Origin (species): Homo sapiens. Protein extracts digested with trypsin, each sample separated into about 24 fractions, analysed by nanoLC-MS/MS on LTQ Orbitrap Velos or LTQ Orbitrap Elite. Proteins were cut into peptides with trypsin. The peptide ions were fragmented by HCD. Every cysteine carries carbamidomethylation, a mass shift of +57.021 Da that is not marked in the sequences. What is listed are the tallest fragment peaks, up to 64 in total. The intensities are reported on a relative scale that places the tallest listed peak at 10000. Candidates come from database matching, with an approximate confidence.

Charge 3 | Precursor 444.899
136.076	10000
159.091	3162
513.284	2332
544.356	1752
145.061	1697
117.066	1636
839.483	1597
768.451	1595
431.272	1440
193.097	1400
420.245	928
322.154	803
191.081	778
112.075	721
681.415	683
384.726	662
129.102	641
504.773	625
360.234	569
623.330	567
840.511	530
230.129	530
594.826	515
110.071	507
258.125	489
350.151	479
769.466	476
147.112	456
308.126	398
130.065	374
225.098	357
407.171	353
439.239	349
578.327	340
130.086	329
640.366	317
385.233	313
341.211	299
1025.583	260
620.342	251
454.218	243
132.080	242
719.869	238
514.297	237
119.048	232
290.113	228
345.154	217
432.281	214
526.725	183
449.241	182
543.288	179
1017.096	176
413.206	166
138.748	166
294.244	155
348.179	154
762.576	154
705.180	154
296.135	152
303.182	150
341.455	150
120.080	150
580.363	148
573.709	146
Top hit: SGYWASHLAGRK
Probability: 99%
Runners-up: -
Molecular formula: C60H89N19O16
Calculated mass: 1331.6735 Da
Bonds covered: 10 of 11
Organism: Homo sapiens
Order not shown by the fragments: G10-R11
Fragment annotation: y1+ 147.112 | y3+ 360.234 | y4+ 431.272 | y5+ 544.356 | y6+ 681.415 | y6++ 341.211 | y7+ 768.451 | y7++ 384.726 | y8+ 839.483 | y8++ 420.245 | y9++ 513.284 | y11++ 623.330 | b2+ 145.061 | b3+ 308.126 | y1-H2O+ 129.102 | y1-NH3+ 130.086 | y9-NH3++ 504.773 | b3-H2O+ 290.113 | a2+ 117.066 | internal SH 225.098 | internal WA-CO 230.129 | internal WA 258.125 | internal ASH 296.135 | internal YW-CO 322.154 | internal WAS 345.154 | internal YW 350.151 | internal GYW 407.171 | H immonium 110.071 | Y immonium 136.076 | W immonium 159.091